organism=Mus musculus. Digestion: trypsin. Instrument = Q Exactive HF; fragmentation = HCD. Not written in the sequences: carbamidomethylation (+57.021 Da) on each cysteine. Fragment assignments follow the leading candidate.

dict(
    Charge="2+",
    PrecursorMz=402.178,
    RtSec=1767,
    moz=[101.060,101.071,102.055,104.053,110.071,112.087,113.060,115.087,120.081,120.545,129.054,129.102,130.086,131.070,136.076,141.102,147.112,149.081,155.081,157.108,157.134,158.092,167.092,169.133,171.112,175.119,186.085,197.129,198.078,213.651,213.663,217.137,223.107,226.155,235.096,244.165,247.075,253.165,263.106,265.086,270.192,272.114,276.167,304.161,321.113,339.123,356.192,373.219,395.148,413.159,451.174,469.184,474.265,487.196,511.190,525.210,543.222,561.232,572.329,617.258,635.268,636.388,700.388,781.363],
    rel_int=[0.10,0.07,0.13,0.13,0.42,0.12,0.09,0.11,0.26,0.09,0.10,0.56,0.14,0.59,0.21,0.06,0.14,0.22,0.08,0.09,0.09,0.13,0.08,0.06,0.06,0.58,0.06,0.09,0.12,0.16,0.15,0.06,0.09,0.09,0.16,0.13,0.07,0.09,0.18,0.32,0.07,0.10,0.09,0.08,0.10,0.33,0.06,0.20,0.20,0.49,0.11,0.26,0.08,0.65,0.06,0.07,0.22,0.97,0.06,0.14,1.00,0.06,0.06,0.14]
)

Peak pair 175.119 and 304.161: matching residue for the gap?
A residue mass of 129.043, that of glutamate (E), matches the observed gap of 129.042.

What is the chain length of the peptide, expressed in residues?
Number of residues: 7.

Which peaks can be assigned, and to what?
102.055: imm E, 112.087: imm R-NH3, 141.102: a2, 157.108: y1-H2O, 158.092: y1-NH3, 175.119: y1, 304.161: y2, 395.148: b4-H2O, 413.159: b4, 617.258: y5-H2O, 635.268: y5

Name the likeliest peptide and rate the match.
1. APEDSER: probable, 95%

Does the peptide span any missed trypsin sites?
None were missed.

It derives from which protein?
Chromodomain-helicase-DNA-binding protein 2 (Chd2, E9PZM4), residues 770 to 776.

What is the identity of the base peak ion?
What appears at m/z 635.268 is y5, namely the last 5 residues (EDSER), charge 1+.

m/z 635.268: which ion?
The peak at m/z 635.268 belongs to y5, i.e. the last 5 residues (EDSER), charge 1+.